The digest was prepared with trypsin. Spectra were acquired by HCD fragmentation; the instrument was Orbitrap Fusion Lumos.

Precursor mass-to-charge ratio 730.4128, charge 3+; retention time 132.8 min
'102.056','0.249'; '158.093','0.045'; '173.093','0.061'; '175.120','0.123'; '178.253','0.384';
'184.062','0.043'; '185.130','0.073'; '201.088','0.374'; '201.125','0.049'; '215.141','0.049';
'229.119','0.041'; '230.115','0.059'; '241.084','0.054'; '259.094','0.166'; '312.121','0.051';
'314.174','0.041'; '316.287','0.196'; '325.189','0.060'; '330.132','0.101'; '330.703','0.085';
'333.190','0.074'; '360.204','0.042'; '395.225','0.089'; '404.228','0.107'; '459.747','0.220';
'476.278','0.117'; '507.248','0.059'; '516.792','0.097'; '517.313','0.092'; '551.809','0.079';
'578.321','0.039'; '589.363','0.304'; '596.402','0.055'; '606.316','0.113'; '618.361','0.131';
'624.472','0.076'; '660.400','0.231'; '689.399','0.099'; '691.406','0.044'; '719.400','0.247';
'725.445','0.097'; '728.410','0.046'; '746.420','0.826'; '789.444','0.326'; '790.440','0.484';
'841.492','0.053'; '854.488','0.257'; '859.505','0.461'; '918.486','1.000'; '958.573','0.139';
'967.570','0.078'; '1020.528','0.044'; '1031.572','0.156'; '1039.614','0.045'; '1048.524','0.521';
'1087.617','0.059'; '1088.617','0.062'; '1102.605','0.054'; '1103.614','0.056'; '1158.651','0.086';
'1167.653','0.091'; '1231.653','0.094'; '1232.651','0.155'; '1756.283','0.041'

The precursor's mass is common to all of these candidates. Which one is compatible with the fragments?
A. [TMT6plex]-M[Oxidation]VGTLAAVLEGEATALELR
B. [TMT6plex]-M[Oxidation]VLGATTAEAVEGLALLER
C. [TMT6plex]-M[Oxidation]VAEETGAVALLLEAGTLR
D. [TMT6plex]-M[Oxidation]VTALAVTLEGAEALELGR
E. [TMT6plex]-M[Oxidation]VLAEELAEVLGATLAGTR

E fits best. How many b and y ions match? 2 for A, 3 for B, 3 for C, 2 for D and 19 for E.

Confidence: almost certain, 99%
Peak annotations: 175.120 (y1+); 333.190 (y3+); 404.228 (y4+); 517.313 (y5+); 618.361 (y6+); 689.399 (y7+); 746.420 (y8+); 859.505 (y9+); 958.573 (y10+); 1087.617 (y11+); 1158.651 (y12+); 476.278 (b2+); 589.363 (b3+); 660.400 (b4+); 789.444 (b5+); 918.486 (b6+); 1031.572 (b7+); 1102.605 (b8+); 1231.653 (b9+); 158.093 (y1-NH3+); 728.410 (y8-H2O+); 841.492 (y9-H2O+); 596.402 (b4-CH4SO+); 725.445 (b5-CH4SO+); 854.488 (b6-CH4SO+); 967.570 (b7-CH4SO+); 1167.653 (b9-CH4SO+); 173.093 (internal AT); 185.130 (internal LA); 201.088 (internal AE); 201.125 (internal EV-CO); 215.141 (internal TL); 229.119 (internal EV); 230.115 (internal GAT); 241.084 (internal EE-H2O); 259.094 (internal EE); 312.121 (internal AEE-H2O); 314.174 (internal LAE); 330.132 (internal AEE); 102.056 (imm. E); 1088.617 (y11+ isotope); 1103.614 (b8+ isotope)